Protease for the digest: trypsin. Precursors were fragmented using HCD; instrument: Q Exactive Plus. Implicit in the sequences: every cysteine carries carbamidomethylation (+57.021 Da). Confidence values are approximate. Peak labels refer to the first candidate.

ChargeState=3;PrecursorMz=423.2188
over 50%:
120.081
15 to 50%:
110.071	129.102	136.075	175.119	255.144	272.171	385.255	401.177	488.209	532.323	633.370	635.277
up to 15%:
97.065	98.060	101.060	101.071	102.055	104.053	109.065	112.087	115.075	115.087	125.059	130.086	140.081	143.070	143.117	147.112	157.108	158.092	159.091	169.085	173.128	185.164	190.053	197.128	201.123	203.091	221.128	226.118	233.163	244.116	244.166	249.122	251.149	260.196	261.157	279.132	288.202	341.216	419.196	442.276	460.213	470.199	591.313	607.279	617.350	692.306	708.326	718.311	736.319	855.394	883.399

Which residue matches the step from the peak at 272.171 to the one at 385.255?
Subtraction gives 113.084, which matches the residue mass of leucine or isoleucine (L/I) (113.084).

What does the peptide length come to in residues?
Its length is 10 residues.

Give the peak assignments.
175.119 y1+ | 272.171 y2+ | 385.255 y3+ | 532.323 y4+ | 633.370 y5+ | 401.177 b3+ | 488.209 b4+ | 635.277 b5+ | 736.319 b6+ | 883.399 b7+ | 157.108 y1-H2O+ | 158.092 y1-NH3+ | 255.144 y2-NH3+ | 470.199 b4-H2O+ | 718.311 b6-H2O+ | 460.213 a4+ | 607.279 a5+ | 708.326 a6+ | 855.394 a7+ | 221.128 internal FT-CO | 233.163 internal FI-CO | 249.122 internal FT | 261.157 internal FI | 102.055 imm(E) | 112.087 imm(R-NH3) | 120.081 imm(F)

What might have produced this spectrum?
  REDSFTFIPR (99%)